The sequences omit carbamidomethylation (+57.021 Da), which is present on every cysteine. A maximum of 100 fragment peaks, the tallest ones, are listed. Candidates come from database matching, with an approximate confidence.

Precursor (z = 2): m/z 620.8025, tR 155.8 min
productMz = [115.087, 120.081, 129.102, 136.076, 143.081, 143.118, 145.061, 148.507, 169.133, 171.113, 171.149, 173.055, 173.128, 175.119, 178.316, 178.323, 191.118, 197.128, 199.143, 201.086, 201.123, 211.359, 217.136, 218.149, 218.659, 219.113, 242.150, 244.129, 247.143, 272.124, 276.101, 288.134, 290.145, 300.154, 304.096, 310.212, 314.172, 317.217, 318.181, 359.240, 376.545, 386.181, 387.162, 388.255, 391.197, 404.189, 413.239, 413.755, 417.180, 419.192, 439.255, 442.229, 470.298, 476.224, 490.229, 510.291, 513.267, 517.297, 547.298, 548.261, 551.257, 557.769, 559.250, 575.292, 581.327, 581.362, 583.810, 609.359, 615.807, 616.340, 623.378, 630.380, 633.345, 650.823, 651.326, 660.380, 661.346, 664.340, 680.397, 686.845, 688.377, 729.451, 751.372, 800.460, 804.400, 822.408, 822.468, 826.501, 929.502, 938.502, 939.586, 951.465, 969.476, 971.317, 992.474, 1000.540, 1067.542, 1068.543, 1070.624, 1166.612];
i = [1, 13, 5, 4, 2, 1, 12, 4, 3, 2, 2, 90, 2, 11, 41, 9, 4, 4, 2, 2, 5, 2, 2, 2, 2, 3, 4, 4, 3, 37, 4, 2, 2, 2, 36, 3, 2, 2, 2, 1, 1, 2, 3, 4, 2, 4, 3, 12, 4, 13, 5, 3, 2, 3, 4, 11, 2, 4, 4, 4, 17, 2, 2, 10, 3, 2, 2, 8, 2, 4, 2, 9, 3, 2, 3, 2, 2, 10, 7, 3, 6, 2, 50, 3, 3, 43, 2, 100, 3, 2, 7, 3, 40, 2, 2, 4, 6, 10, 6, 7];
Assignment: [+43.0058]-EVFASLFNDR (90%)
Elemental formula: C55H81N15O18
Mass error: +1.6 ppm
Backbone bonds with an ion: 9 of 9
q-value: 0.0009
Measured neutral mass: 1239.590 Da
Fragment ions:
ion	m/z
y1	175.119
y2	290.145
y3	404.189
y4	551.257
y5	664.340
y6	751.372
y7	822.408
y8	969.476
y9	1068.543
b1	173.055
b2	272.124
b3	419.192
b4	490.229
y3-H2O	386.181
y3-NH3	387.162
y7-H2O	804.400
b5-H2O	559.250
a1	145.061
a2	244.129
a3	391.197
internal SL-CO	173.128
internal FA-CO	191.118
internal SL	201.123
internal FA	219.113
internal VF	247.143
internal VFA	318.181
F immonium	120.081

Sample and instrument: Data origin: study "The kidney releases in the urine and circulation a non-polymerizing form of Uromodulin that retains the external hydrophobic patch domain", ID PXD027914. Sample conditions: organism: Homo sapiens; method: Orbitrap Fusion Lumos, trypsin digest, EThcD. Protein digestion was performed with trypsin. Fragmentation | HCD.